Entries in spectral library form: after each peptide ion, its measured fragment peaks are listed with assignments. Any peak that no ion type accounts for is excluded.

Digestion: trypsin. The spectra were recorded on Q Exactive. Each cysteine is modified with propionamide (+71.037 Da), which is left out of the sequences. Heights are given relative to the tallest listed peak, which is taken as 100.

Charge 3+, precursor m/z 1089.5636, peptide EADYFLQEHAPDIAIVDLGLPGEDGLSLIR
120.081 (7) [immonium F]; 136.076 (10) [immonium Y]; 155.082 (4) [int. PG]; 157.134 (4) [int. IA-CO];
175.119 (9) [y1]; 185.129 (6) [int. IA]; 201.123 (3) [int. LS]; 229.118 (3) [int. DI];
284.124 (4) [int. APD]; 286.140 (6) [int. DLG]; 298.104 (4) [b3-H2O]; 316.114 (6) [b3];
328.187 (7) [int. IVD]; 397.208 (3) [int. APDI]; 399.152 (4) [int. PGED]; 399.223 (7) [int. AIVD];
461.166 (3) [b4-H2O]; 488.320 (5) [y4]; 528.788 (26) [y10(2+)]; 608.233 (4) [b5-H2O];
626.242 (4) [b5]; 658.425 (25) [y6]; 708.809 (7) [b12(2+)]; 765.350 (8) [b13(2+)];
773.457 (6) [y7]; 800.869 (14) [b14(2+)]; 857.413 (4) [b15(2+)]; 959.516 (9) [y9];
1056.570 (100) [y10]; 1169.657 (7) [y11]; 1204.528 (7) [b10]; 1226.676 (24) [y12];
1339.761 (4) [y13]; 1416.610 (3) [b12]; 1454.787 (6) [y14]; 1600.731 (7) [b14]
Probability correct: 0.99

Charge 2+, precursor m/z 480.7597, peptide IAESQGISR
101.072 (18) [immonium Q]; 102.055 (9) [immonium E]; 157.134 (67) [a2]; 173.092 (18) [int. AE-CO];
175.119 (23) [y1]; 185.129 (61) [b2]; 201.087 (30) [int. AE]; 262.152 (18) [y2];
432.257 (41) [y4]; 543.294 (9) [y5-NH3]; 560.318 (20) [y5]; 647.348 (76) [y6];
758.382 (15) [y7-H2O]; 776.390 (100) [y7]; 829.412 (6) [y8-H2O]; 847.428 (98) [y8]
Probability correct: 0.99

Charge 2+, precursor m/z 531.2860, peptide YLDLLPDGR
136.076 (100) [immonium Y]; 175.119 (43) [y1]; 232.141 (40) [y2]; 249.160 (43) [a2];
277.155 (10) [b2]; 392.182 (20) [b3]; 444.222 (25) [y4]; 557.305 (12) [y5];
670.391 (14) [y6]; 785.414 (33) [y7]
Probability correct: 0.98